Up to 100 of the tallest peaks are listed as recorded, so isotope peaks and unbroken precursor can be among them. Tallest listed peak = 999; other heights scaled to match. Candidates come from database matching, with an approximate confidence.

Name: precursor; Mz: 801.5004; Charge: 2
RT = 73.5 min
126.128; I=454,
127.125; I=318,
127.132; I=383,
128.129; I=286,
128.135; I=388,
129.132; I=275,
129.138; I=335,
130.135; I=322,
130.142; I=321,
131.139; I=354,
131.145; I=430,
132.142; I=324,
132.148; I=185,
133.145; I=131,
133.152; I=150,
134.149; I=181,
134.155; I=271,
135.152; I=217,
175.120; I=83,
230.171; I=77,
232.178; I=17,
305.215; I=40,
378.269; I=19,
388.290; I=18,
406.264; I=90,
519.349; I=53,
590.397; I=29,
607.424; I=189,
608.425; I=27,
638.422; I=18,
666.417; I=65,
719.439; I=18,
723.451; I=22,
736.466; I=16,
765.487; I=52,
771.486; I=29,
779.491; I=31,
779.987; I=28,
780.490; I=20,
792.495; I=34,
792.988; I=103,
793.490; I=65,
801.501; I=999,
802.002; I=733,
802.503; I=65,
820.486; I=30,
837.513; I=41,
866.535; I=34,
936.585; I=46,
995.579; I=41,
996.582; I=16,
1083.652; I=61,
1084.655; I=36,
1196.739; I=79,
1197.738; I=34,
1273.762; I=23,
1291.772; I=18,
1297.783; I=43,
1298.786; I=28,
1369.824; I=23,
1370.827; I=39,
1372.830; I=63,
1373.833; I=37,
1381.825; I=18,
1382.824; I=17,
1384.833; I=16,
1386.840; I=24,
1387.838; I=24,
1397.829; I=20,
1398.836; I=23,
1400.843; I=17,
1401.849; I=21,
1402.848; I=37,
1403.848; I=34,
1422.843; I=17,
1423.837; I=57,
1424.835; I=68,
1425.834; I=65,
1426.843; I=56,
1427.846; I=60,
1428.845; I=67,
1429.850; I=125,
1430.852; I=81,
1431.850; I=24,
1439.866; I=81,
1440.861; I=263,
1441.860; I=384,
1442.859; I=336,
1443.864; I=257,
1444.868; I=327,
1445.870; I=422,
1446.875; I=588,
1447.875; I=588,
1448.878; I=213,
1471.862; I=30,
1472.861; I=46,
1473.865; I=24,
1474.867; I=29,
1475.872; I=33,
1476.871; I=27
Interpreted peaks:
| m/z | ion |
|---|---|
| 175.120 | y(1) +R |
| 607.424 | y(2) +K[TMTpro] |
| 736.466 | y(3) +E |
| 837.513 | y(4) +T |
| 936.585 | y(5) +V |
| 1083.652 | y(6) +F |
| 1196.739 | y(7) +L |
| 406.264 | b(1) +[TMTpro]-T |
| 519.349 | b(2) +L |
| 666.417 | b(3) +F |
| 765.487 | b(4) +V |
| 866.535 | b(5) +T |
| 995.579 | b(6) +E |
| 590.397 | y(2)-NH3 |
| 719.439 | y(3)-NH3 |
| 820.486 | y(4)-NH3 |
| 378.269 | a(1) |
| 638.422 | a(3) |
| 792.495 | prec-H2O²⁺ |
| 792.988 | prec-NH3²⁺ |
| 801.501 | prec²⁺ |
| 305.215 | cleaved tag |
| 126.128 | reporter |
| 127.125 | reporter |
| 127.132 | reporter |
| 128.129 | reporter |
| 128.135 | reporter |
| 129.132 | reporter |
| 129.138 | reporter |
| 130.135 | reporter |
| 130.142 | reporter |
| 131.139 | reporter |
| 131.145 | reporter |
| 132.142 | reporter |
| 132.148 | reporter |
| 133.145 | reporter |
| 133.152 | reporter |
| 134.149 | reporter |
| 134.155 | reporter |
| 135.152 | reporter |
| 608.425 | y(2)+i |
| 793.490 | prec-NH3²⁺+i |
| 802.002 | prec²⁺+i |
| 802.503 | prec²⁺+2i |
| 996.582 | b(6)+i |
| 1084.655 | y(6)+i |
| 1197.738 | y(7)+i |
Peptide call: [TMTpro]-TLFVTEK[TMTpro]R
Probability correct: 99%
Modifications: a TMTpro tag on the N-terminus and a TMTpro tag on K7
Mass error: +4.0 ppm
Explained intensity: 63%
Bond coverage: 7 of 7
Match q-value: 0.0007
From protein: Sideroflexin-5 (Sfxn5, Q925N0)
Protein positions: 54-61
Observed mass: 1600.986 Da
Stretches of unproven order: none

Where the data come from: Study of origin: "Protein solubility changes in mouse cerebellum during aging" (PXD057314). The sample is from Mus musculus. The study examines how protein solubility in mouse cerebellum changes with age, profiling soluble and insoluble (insolubilome) tissue fractions. Samples were pooled in one 18-plex TMT set, and each run is one basic pH reverse phase fraction of that pooled mix. Conditions of this sample: run type: fraction series; material: cerebellum; fraction: 30. Digestion was done with trypsin. Instrument used: Orbitrap Exploris 480. Fragmentation used: HCD.